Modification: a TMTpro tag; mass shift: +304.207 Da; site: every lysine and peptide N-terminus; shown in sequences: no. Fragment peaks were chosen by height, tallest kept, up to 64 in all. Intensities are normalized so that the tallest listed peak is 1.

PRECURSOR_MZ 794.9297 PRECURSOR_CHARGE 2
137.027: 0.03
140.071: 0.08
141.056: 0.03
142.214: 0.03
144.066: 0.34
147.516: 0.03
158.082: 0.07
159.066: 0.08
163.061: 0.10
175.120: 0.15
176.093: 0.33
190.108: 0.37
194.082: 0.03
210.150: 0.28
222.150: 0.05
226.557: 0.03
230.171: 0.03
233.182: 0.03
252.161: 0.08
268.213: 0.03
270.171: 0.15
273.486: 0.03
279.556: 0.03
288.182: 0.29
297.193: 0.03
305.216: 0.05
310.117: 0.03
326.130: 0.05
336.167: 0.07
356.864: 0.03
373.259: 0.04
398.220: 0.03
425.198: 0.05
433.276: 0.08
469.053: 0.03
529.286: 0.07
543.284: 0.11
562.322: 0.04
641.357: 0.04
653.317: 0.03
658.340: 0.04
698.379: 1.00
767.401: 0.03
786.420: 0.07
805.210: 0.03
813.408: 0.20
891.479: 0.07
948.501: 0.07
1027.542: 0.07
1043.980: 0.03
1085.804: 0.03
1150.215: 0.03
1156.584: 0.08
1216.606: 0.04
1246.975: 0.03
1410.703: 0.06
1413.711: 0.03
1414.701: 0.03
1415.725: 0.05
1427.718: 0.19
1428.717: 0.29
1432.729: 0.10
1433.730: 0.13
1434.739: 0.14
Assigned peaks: 175.12 = y(1), 373.26 = y(3), 641.36 = y(5), 698.38 = y(6), 813.41 = y(7), 1027.54 = y(9), 1156.58 = y(10), 433.28 = b(1), 562.32 = b(2), 891.48 = b(5), 948.50 = b(6), 543.28 = b(7) 2+, 1216.61 = b(8), 658.34 = b(9) 2+, 786.42 = parent-NH3 2+, 310.12 = DGH internal, 326.13 = GHM internal, 425.20 = GHMV internal, 305.22 = cleaved tag
Likeliest peptide: QETLDGHMVVR (99%)
Modified residues: only the fixed ones
Calculated mass: 1587.8364 Da
Mass error: +5.3 ppm
Explained intensity: 36%
Backbone bonds with an ion: 9 of 10
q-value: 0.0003
Order taken from the database: T3-L4

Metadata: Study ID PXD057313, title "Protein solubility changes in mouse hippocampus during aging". Biological source: Mus musculus. The proteins underwent trypsin digestion. Acquired on Orbitrap Exploris 480 with HCD.